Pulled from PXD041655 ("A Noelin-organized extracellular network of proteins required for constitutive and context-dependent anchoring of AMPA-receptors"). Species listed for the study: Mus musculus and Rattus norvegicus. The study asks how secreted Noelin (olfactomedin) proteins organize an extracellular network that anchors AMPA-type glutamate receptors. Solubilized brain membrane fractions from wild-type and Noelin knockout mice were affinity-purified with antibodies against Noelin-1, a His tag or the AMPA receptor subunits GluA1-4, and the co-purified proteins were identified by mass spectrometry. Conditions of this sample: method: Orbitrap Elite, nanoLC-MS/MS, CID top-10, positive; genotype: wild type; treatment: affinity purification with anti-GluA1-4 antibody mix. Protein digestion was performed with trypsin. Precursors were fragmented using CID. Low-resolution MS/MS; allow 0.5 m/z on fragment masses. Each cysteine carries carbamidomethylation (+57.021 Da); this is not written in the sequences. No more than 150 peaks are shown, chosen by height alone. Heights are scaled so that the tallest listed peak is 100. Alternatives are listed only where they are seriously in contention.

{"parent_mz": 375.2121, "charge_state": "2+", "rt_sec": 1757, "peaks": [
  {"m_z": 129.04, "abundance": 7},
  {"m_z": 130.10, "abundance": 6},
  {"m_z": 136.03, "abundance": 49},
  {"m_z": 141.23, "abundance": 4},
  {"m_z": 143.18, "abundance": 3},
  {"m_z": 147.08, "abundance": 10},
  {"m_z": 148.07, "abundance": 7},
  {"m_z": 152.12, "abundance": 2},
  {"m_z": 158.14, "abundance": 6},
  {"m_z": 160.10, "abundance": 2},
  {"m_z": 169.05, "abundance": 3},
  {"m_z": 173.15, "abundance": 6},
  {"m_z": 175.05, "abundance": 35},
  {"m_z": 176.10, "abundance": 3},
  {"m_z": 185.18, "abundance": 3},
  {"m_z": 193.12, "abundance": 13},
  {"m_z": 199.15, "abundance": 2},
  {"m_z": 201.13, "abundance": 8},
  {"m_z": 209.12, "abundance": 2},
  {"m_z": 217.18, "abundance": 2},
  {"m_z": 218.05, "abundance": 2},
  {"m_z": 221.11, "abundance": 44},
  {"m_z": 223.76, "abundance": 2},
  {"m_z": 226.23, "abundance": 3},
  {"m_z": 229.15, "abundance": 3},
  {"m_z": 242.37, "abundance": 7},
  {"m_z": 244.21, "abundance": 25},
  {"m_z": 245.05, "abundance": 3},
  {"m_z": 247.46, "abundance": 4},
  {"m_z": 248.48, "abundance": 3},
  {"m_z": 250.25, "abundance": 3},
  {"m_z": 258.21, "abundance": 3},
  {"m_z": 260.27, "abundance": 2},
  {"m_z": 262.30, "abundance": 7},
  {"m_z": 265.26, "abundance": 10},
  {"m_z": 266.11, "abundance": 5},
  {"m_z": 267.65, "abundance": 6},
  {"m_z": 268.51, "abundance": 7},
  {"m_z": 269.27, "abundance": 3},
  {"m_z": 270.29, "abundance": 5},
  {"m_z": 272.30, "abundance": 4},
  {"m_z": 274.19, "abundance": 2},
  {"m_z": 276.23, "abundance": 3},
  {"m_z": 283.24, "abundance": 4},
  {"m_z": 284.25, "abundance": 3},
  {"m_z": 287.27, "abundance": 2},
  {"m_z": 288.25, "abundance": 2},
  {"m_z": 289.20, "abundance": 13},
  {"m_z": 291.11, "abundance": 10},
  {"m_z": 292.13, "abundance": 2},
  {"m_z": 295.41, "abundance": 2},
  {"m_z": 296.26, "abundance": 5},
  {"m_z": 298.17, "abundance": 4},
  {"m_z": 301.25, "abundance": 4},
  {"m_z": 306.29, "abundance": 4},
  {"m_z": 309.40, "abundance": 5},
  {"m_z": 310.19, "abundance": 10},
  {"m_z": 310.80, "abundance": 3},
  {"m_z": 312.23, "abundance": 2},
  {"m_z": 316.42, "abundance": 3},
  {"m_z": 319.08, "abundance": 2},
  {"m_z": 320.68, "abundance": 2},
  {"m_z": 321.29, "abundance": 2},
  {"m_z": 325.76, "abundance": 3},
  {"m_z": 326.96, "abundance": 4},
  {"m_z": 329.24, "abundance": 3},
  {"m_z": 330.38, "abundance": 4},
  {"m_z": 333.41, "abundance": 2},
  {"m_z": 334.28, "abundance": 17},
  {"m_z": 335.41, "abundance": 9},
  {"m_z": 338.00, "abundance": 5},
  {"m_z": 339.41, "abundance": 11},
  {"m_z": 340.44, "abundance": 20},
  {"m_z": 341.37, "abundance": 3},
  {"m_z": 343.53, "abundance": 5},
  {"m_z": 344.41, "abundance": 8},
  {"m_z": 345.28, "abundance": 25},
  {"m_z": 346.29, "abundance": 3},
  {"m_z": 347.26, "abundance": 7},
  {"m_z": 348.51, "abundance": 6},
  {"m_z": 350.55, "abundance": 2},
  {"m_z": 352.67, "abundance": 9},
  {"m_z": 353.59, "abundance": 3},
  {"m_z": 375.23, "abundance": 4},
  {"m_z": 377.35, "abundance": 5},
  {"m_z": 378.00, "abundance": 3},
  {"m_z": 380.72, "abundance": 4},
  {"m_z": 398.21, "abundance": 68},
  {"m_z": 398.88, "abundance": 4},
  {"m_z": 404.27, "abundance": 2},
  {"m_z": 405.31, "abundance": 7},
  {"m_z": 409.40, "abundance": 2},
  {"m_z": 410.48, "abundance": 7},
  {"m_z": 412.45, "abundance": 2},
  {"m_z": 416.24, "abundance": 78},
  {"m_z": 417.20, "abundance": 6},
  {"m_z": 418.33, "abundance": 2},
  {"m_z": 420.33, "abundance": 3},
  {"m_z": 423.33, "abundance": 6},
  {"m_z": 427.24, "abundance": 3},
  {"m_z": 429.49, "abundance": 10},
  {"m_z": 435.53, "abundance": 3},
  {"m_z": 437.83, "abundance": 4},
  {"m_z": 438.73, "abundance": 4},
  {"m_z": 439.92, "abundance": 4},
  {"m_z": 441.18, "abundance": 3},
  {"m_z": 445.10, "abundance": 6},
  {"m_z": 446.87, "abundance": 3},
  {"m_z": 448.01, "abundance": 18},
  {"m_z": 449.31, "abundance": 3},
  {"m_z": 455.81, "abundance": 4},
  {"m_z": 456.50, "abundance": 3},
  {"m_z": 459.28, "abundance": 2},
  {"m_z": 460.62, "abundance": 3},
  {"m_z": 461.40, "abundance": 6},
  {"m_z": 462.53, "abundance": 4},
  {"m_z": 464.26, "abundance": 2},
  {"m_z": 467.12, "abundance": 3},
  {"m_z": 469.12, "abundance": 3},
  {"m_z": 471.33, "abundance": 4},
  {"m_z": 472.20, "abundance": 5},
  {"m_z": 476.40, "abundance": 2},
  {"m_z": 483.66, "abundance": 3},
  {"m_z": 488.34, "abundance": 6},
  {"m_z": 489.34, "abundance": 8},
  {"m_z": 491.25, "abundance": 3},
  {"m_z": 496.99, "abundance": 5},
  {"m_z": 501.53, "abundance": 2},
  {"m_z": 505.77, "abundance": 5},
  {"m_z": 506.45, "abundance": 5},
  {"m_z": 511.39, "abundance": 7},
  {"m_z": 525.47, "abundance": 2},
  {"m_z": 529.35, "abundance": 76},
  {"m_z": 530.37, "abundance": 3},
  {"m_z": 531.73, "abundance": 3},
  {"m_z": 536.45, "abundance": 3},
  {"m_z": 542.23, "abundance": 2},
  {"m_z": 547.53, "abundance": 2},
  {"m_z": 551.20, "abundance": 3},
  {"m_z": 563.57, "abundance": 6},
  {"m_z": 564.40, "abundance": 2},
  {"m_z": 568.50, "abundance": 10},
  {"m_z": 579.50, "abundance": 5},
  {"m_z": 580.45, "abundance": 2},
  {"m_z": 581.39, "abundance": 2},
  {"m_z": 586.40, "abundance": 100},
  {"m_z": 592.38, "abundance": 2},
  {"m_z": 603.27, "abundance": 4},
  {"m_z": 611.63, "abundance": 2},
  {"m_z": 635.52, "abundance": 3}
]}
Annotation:
y(1)	147.08
y(2)	244.21
y(3)	345.28
y(4)	416.24
y(5)	529.35
y(5)++	265.26
y(6)	586.40
b(2)	221.11
b(3)	334.28
a(2)	193.12
y(4) 13C	417.20
y(5) 13C	530.37
Candidates:
1. YGIATPK	confident, 99%
Mods: none; Calculated monoisotopic mass: 748.4119 Da; Error: -3.1 ppm; Explained intensity: 36%; Observed mass: 748.410 Da